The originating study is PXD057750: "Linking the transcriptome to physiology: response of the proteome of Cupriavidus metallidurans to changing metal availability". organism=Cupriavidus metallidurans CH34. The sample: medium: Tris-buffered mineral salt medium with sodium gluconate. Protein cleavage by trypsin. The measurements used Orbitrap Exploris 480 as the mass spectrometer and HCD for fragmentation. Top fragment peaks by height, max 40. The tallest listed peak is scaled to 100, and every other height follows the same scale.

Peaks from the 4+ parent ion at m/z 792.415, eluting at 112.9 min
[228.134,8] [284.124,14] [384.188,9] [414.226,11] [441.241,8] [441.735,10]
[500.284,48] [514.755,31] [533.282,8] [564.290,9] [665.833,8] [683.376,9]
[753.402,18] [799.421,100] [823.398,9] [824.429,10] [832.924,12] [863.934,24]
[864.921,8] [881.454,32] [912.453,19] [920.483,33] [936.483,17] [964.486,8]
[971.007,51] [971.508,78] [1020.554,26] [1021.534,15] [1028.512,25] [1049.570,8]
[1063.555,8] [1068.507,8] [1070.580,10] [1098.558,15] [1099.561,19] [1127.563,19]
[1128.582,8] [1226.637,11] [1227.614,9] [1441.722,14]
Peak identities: y4 (500.284), y8 (912.453), y11²⁺ (665.833), y14²⁺ (799.421), y14³⁺ (533.282), y15²⁺ (863.934), y16²⁺ (920.483), y17²⁺ (971.007), y18²⁺ (1020.554), b3 (414.226), b6 (753.402), b7 (824.429), b8 (881.454), b8²⁺ (441.241), b9 (1028.512), b9²⁺ (514.755), b10 (1127.563), b10²⁺ (564.290), b11 (1226.637), y3-NH3 (384.188), int. EPG (284.124), y17²⁺+i (971.508)
Interpretation: AWRPLEAGM[Oxidation]VVTIEPGIYVRPAEDVPER
Confidence: 0.90
Other possibilities: n/a
Formula: C142H224N38O42S; Calculated monoisotopic mass: 3165.6281 Da; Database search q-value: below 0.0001; From protein: Xaa-Pro aminopeptidase (pepP, Q1LRA8); Protein positions: 393-420; Taxon: Cupriavidus metallidurans; Measured neutral mass: 3165.631 Da; Order taken from the database: A1-R3, P4-E6, P15-I17, Y18-R20, P21-D24, V25-R28